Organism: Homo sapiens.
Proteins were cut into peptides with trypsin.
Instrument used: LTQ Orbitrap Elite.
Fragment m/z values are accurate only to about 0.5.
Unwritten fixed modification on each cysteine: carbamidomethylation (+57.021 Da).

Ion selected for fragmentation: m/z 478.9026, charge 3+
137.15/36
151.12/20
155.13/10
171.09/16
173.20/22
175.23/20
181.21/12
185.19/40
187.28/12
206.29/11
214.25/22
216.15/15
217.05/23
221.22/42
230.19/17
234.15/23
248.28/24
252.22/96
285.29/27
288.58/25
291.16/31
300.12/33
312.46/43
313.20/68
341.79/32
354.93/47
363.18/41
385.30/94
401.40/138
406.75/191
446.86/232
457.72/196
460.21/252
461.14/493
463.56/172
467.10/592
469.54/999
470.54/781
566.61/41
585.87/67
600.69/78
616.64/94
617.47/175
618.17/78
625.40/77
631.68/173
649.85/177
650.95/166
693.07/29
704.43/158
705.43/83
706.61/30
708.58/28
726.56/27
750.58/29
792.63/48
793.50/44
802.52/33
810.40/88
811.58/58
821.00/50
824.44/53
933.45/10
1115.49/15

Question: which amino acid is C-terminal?
Arginine, R.

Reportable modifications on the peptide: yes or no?
Yes. Present: a heavy SILAC label on K1 and a heavy SILAC label on R12.

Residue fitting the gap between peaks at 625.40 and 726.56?
Here the gap is 101.16, a match for threonine (T) with its residue mass of 101.05.

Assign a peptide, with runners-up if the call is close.
K[+8.0142]ENESLTHSTDR[+10.0083]
Estimated probability: 99%
Next best: nothing close

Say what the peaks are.
* 649.85 = y11(2+)
* 463.56 = y8(2+)
* 401.40 = y3
* 810.40 = b7
* 625.40 = y5
* 313.20 = y5(2+)
* 811.58 = b7 iso1
* 363.18 = b3-NH3
* 185.19 = y1
* 300.12 = y2
* 726.56 = y6
* 248.28 = b2-H2O

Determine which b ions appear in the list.
b7.

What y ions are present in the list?
y1, y2, y3, y5, y6, y8 and y11.

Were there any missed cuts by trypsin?
Count: 0.

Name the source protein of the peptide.
Palladin (PALLD, Q8WX93), residues 1269 to 1280.